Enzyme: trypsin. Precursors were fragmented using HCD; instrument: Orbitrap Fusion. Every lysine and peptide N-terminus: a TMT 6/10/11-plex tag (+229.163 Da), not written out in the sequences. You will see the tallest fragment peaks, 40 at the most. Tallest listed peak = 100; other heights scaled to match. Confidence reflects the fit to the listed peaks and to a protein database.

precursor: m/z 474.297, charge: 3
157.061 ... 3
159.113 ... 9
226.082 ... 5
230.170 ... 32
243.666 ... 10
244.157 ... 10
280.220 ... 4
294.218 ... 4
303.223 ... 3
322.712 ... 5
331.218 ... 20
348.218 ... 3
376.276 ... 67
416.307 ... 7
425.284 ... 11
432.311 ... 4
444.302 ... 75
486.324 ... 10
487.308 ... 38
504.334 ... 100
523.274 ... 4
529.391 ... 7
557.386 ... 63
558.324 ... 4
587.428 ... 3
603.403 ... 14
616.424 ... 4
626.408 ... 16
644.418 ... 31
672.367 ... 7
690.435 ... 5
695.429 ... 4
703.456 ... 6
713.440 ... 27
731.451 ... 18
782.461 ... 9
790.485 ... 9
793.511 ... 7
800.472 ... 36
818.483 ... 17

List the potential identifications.
TLLSSSVQK
Conf.: confident, 99%

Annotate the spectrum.
230.170  intact tag
244.157  y2-NH3++
303.223  a1
331.218  b1
376.276  y1
416.307  a2
444.302  b2
486.324  y2-H2O
487.308  y2-NH3
504.334  y2
529.391  a3
557.386  b3
603.403  y3
616.424  a4
626.408  b4-H2O
644.418  b4
690.435  y4
703.456  a5
713.440  b5-H2O
731.451  b5
790.485  a6
800.472  b6-H2O
818.483  b6